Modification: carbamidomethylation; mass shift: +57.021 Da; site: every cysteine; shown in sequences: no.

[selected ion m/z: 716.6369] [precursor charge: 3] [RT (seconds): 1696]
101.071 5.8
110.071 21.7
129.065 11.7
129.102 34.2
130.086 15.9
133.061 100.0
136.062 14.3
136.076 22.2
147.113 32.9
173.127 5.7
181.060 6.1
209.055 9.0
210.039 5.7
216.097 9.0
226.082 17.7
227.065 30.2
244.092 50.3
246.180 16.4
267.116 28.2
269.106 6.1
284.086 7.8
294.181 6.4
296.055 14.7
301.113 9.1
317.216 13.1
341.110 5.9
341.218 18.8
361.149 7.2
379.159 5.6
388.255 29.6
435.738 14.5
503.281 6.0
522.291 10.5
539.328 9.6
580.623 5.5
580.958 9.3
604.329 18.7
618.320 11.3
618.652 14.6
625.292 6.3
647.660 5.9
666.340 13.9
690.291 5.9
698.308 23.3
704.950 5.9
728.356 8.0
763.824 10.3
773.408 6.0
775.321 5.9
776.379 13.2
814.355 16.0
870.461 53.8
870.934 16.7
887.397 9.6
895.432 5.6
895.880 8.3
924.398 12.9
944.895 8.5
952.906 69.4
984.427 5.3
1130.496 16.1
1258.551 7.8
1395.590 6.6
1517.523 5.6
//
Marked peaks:
- 101.071: immonium Q
- 110.071: immonium H
- 129.065: internal-AG
- 129.102: y1-H2O
- 130.086: y1-NH3
- 136.076: immonium Y
- 147.113: y1
- 216.097: a2
- 226.082: b2-H2O
- 227.065: b2-NH3
- 244.092: b2
- 269.106: internal-MH
- 284.086: b3-NH3
- 301.113: b3
- 317.216: y3
- 341.110: b4-NH3
- 379.159: internal-GGYT
- 388.255: y4
- 503.281: y5
- 604.329: y6
- 698.308: y13++
- 763.824: y14++
- 776.379: y8
- 814.355: y15++
- 887.397: y9
- 895.880: y16++
- 924.398: y17++
- 952.906: y18++
- 1130.496: y11
- 1258.551: y12
Call: DQGGYTMHQDQE[Dehydrated]GDTDAGLK
Assignment confidence: 60%
Alternatives: DQGGYTMHQD[Dehydrated]QEGDTDAGLK [25%]
The peaks do not settle the modification site.
Protein match: Microtubule-associated protein tau (MAPT, P10636)
Location: 25-44

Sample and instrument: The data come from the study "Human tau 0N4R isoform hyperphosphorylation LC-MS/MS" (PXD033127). Origin (species): Homo sapiens. Cleaved with trypsin. What were the spectra measured on? Q Exactive.